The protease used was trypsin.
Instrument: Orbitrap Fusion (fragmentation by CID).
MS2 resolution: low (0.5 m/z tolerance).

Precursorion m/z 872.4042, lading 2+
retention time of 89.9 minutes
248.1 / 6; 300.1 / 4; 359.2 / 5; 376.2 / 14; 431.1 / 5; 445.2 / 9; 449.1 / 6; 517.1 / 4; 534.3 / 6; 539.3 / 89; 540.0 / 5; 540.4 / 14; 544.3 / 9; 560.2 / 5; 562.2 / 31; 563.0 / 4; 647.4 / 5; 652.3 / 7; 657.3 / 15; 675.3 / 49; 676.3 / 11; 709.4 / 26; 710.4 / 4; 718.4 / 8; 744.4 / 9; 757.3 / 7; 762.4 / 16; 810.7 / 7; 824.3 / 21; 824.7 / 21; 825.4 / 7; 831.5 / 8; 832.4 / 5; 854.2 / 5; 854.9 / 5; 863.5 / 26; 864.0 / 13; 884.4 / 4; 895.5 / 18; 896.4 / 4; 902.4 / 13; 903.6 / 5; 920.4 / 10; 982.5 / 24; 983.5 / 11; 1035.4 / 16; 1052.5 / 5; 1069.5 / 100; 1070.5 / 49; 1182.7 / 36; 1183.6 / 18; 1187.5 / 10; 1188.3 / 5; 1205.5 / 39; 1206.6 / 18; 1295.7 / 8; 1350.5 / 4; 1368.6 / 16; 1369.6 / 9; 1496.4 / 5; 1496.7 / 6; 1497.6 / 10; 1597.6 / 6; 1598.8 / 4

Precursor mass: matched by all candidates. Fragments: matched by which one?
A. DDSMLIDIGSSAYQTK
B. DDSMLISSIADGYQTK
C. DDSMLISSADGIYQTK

Which one? C, DDSMLISSADGIYQTK.

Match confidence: firm, 99%
Fragment matches: 248.1 [y2]; 376.2 [y3]; 539.3 [y4]; 652.3 [y5]; 709.4 [y6]; 824.3 [y7]; 895.5 [y8]; 982.5 [y9]; 1069.5 [y10]; 1182.7 [y11]; 1295.7 [y12]; 757.3 [y14(2+)]; 449.1 [b4]; 562.2 [b5]; 675.3 [b6]; 762.4 [b7]; 920.4 [b9]; 1035.4 [b10]; 1205.5 [b12]; 1368.6 [b13]; 1597.6 [b15]; 359.2 [y3-NH3]; 1052.5 [y10-NH3]; 300.1 [b3-H2O]; 431.1 [b4-H2O]; 544.3 [b5-H2O]; 657.3 [b6-H2O]; 744.4 [b7-H2O]; 831.5 [b8-H2O]; 902.4 [b9-H2O]; 1187.5 [b12-H2O]; 1350.5 [b13-H2O]; 534.3 [a5]; 647.4 [a6]; 863.5 [prec-H2O(2+)]; 563.0 [b5 isotope]; 676.3 [b6 isotope]; 710.4 [y6 isotope]; 832.4 [b8-H2O isotope]; 896.4 [y8 isotope]; 903.6 [b9-H2O isotope]; 983.5 [y9 isotope]; 1070.5 [y10 isotope]; 1183.6 [y11 isotope]; 1188.3 [b12-H2O isotope]; 1206.6 [b12 isotope]; 1369.6 [b13 isotope]; 1598.8 [b15 isotope]